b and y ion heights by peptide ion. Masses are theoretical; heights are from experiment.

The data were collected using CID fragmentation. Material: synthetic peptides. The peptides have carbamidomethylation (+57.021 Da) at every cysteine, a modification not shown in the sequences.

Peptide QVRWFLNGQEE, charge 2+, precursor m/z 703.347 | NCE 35
{277.103, 8} [y2]  {384.235, 7} [b3]  {405.162, 1} [y3]  {462.183, 10} [y4]  {472.759, 2} [b7^2]  {501.269, 5} [b8^2]
{565.299, 24} [b9^2]  {570.315, 7} [b4]  {576.226, 18} [y5]  {589.783, 4} [y9^2]  {629.820, 100} [b10^2]  {639.317, 7} [y10^2]
{689.310, 17} [y6]  {717.383, 11} [b5]  {830.467, 25} [b6]  {836.378, 3} [y7]  {944.510, 18} [b7]  {1001.532, 5} [b8]
{1022.458, 5} [y8]  {1129.590, 21} [b9]  {1178.559, 5} [y9]  {1258.633, 2} [b10]

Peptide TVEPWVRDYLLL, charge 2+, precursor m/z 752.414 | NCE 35
{245.186, 5} [y2]  {330.166, 4} [b3]  {358.270, 3} [y3]  {396.734, 7} [y6^2]  {427.219, 2} [b4]  {446.269, 2} [y7^2]
{492.251, 1} [b8^2]  {521.333, 2} [y4]  {539.308, 3} [y8^2]  {573.783, 2} [b9^2]  {587.835, 12} [y9^2]  {613.298, 6} [b5]
{630.325, 24} [b10^2]  {636.360, 5} [y5]  {652.356, 15} [y10^2]  {686.867, 100} [b11^2]  {701.890, 2} [y11^2]  {712.366, 8} [b6]
{792.461, 4} [y6]  {868.468, 4} [b7]  {891.530, 2} [y7]  {983.495, 2} [b8]  {1077.609, 2} [y8]  {1146.558, 5} [b9]
{1174.662, 15} [y9]  {1259.642, 18} [b10]  {1303.704, 5} [y10]  {1372.726, 1} [b11]

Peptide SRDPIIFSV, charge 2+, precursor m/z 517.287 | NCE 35
{205.118, 30} [y2]  {244.140, 1} [b2]  {352.187, 46} [y3]  {359.167, 2} [b3]  {415.232, 17} [b7^2]  {458.748, 100} [b8^2]
{465.271, 13} [y4]  {569.304, 18} [b5]  {675.408, 1} [y6]  {682.388, 80} [b6]  {790.435, 2} [y7]  {829.457, 63} [b7]
{916.489, 8} [b8]

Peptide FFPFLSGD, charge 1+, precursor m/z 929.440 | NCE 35
{391.182, 2} [y4]  {392.197, 1} [b3]  {539.265, 3} [b4]  {635.304, 100} [y6]  {652.349, 28} [b5]  {739.381, 22} [b6]
{782.372, 2} [y7]  {796.403, 11} [b7]

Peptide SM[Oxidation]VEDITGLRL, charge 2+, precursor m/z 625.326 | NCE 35
{235.075, 13} [b2]  {288.203, 20} [y2]  {334.143, 9} [b3]  {401.287, 4} [y3]  {458.309, 25} [y4]  {463.186, 7} [b4]
{508.293, 1} [y9^2]  {559.356, 100} [y5]  {578.213, 7} [b5]  {581.810, 3} [y10^2]  {672.440, 8} [y6]  {691.297, 16} [b6]
{787.467, 17} [y7]  {792.344, 10} [b7]  {849.366, 2} [b8]  {916.510, 23} [y8]  {962.450, 14} [b9]  {1015.578, 32} [y9]

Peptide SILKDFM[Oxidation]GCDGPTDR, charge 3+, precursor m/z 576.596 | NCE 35
{175.119, 1} [y1]  {201.123, 10} [b2]  {244.627, 2} [y4^2]  {314.207, 3} [b3]  {330.651, 1} [y6^2]  {391.194, 1} [y3]
{410.666, 2} [y7^2]  {426.220, 6} [b7^2]  {439.177, 6} [y8^2]  {454.731, 2} [b8^2]  {488.246, 9} [y4]  {512.695, 4} [y9^2]
{534.746, 7} [b9^2]  {545.268, 14} [y5]  {557.329, 2} [b5]  {586.229, 1} [y10^2]  {592.260, 7} [b10^2]  {620.770, 5} [b11^2]
{643.742, 4} [y11^2]  {660.295, 14} [y6]  {704.398, 2} [b6]  {707.790, 14} [y12^2]  {764.332, 100} [y13^2]  {777.334, 1} [b14^2]
{820.325, 1} [y7]  {851.433, 5} [b7]  {877.347, 7} [y8]  {908.455, 2} [b8]

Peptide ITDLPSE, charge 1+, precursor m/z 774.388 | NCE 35
{235.092, 4} [y2]  {330.166, 12} [b3]  {332.145, 100} [y3]  {443.250, 16} [b4]  {445.229, 5} [y4]  {540.303, 5} [b5]
{560.256, 2} [y5]  {627.335, 8} [b6]  {661.304, 3} [y6]

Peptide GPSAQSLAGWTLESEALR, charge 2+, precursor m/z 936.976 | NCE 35
{359.240, 5} [y3]  {441.209, 8} [b5]  {488.283, 3} [y4]  {528.241, 2} [b6]  {575.315, 20} [y5]  {641.325, 7} [b7]
{704.357, 20} [y6]  {712.362, 13} [b8]  {769.384, 5} [b9]  {780.904, 1} [y14^2]  {816.423, 2} [y15^2]  {817.441, 21} [y7]
{918.489, 56} [y8]  {955.463, 8} [b10]  {1056.511, 3} [b11]  {1104.568, 25} [y9]  {1161.590, 100} [y10]  {1169.595, 4} [b12]
{1232.627, 76} [y11]  {1298.638, 7} [b13]  {1345.711, 16} [y12]  {1385.670, 2} [b14]  {1432.743, 26} [y13]  {1514.712, 3} [b15]
{1560.802, 5} [y14]  {1585.749, 1} [b16]  {1698.833, 4} [b17]  {1718.871, 1} [y16]

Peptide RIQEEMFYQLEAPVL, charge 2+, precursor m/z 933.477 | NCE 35
{328.223, 31} [y3]  {399.260, 16} [y4]  {527.294, 3} [b4]  {528.303, 4} [y5]  {613.287, 2} [b9^2]  {641.387, 10} [y6]
{656.336, 5} [b5]  {669.829, 5} [b10^2]  {769.445, 32} [y7]  {787.377, 12} [b6]  {818.395, 11} [b13^2]  {867.930, 39} [b14^2]
{1079.577, 5} [y9]  {1097.508, 23} [b8]  {1210.618, 2} [y10]  {1225.567, 29} [b9]  {1338.651, 18} [b10]  {1339.660, 10} [y11]
{1467.694, 30} [b11]  {1468.703, 20} [y12]  {1538.731, 100} [b12]

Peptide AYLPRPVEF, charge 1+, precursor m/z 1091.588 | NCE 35
{348.192, 1} [b3]  {445.245, 2} [b4]  {491.250, 15} [y4]  {601.346, 32} [b5]  {647.351, 1} [y5]  {744.404, 23} [y6]
{797.467, 22} [b7]  {857.488, 8} [y7]  {926.509, 100} [b8]  {1020.551, 1} [y8]

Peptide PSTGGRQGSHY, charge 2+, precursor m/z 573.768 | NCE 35
{185.092, 1} [b2]  {286.140, 1} [b3]  {319.140, 6} [y2]  {406.172, 3} [y3]  {414.702, 3} [b9^2]  {431.202, 3} [y8^2]
{463.194, 6} [y4]  {481.726, 31} [y9^2]  {483.231, 100} [b10^2]  {525.242, 26} [y10^2]  {556.284, 63} [b6]  {591.252, 3} [y5]
{684.342, 4} [b7]  {741.364, 6} [b8]  {747.353, 1} [y6]  {804.375, 6} [y7]  {828.396, 11} [b9]  {861.396, 10} [y8]
{962.444, 10} [y9]  {965.455, 1} [b10]  {1049.476, 6} [y10]

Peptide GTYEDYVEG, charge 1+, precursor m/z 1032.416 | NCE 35
{451.182, 1} [b4]  {467.214, 2} [y4]  {566.209, 7} [b5]  {582.241, 2} [y5]  {711.283, 16} [y6]  {729.273, 24} [b6]
{828.341, 100} [b7]  {874.346, 3} [y7]  {957.384, 83} [b8]  {975.394, 1} [y8]

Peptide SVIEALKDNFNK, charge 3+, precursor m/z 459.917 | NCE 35
{187.108, 100} [b2]  {439.740, 12} [y7^2]  {475.259, 50} [y8^2]  {539.780, 62} [y9^2]  {596.322, 12} [y10^2]